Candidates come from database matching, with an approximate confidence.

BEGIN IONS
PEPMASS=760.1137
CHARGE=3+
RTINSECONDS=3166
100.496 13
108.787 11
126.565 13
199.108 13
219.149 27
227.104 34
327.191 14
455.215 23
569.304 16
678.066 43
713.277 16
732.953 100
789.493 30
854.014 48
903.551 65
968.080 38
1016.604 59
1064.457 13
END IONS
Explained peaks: 732.953 -> y13++ | 789.493 -> y14++ +I | 854.014 -> y15++ +E | 903.551 -> y16++ +V | 968.080 -> y17++ +E | 1016.604 -> y18++ +P | 678.066 -> y18+++ | 219.149 -> a2 | 199.108 -> int PE-CO | 227.104 -> int PE | 455.215 -> int PEVE
Candidate peptides: {"VFPEVEIPLVGEVRELALLR": "high, 90%"}
Formula: C106H176N26O29
Protein: Pyruvate, phosphate dikinase (SAMN02745219_00017, A0A1M6A5N3)

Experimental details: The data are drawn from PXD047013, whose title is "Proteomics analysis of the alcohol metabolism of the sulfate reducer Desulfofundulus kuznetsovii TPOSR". Sample: Desulfofundulus sp. TPOSR. Recorded for this sample: strain: TPOSR (DSM 110707); genome: GCF_011393055.1; material: cells; treatment: methanol (20 mM) as electron donor; time: mid-exponential phase. The protease used was trypsin. MS2 spectra: HCD, acquired on Orbitrap Exploris 480.